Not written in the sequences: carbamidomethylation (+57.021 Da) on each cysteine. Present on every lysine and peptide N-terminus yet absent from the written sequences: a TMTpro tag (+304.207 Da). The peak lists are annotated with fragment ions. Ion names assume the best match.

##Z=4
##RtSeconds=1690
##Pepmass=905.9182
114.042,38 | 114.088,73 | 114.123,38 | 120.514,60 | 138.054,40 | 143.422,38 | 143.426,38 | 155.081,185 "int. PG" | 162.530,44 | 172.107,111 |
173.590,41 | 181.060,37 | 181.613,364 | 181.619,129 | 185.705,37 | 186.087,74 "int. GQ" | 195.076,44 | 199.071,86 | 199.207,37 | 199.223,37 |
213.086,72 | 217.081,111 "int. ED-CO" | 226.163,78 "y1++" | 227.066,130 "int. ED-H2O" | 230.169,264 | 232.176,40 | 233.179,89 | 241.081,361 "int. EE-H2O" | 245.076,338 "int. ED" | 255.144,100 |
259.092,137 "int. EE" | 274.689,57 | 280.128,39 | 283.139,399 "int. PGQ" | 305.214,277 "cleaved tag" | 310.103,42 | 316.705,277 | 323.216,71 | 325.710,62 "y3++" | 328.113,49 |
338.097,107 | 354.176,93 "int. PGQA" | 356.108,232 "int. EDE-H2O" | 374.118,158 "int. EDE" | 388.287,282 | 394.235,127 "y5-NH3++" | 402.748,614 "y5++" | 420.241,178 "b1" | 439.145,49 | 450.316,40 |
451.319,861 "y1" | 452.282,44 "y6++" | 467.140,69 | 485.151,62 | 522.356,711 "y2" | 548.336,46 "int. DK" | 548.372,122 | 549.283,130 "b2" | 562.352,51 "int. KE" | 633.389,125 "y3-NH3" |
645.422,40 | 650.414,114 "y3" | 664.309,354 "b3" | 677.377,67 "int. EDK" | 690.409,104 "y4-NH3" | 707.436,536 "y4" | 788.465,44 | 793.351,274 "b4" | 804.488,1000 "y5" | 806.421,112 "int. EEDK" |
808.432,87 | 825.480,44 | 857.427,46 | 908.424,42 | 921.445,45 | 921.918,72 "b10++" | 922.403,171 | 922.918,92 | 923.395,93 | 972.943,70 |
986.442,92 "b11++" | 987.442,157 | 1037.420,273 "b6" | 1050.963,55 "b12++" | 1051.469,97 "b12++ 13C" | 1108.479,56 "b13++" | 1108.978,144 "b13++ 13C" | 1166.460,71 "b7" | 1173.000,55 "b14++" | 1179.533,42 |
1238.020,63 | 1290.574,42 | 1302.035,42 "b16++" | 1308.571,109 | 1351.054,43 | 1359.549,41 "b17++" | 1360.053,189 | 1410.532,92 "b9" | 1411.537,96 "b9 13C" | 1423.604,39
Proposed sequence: DEDEEDEEDKEEDEEEDVPGQAK
Chance of being right: 99%
Close rivals: none in contention
PTMs: only the fixed ones
Molecular formula: C130[13C]21H233N29[15N]6O66
Theoretical neutral mass: 3619.6479 Da
Precursor error: -1.1 ppm
Intensity explained: 67%
Backbone bonds with an ion: 19 of 22
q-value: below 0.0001
Organism: Homo sapiens
Observed mass: 3619.644 Da

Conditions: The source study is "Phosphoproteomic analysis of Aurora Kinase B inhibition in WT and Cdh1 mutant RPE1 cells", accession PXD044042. The sample was prepared from Homo sapiens. Urea lysis, reduction/alkylation, LysC/trypsin digestion, TMT16 labelling, pooling, Fe-NTA phosphopeptide enrichment, StageTip desalting; hrMS2 on Orbitrap Eclipse (flow-through fractionated by basic reverse phase for RTS-SPS-MS3). Recorded for this sample: strain: RPE1; material: cells; tmt mix: wild type and Cdh1 mutant, barasertib and untreated. Proteins were proteolysed with trypsin. Instrument and fragmentation method: Orbitrap Eclipse, HCD.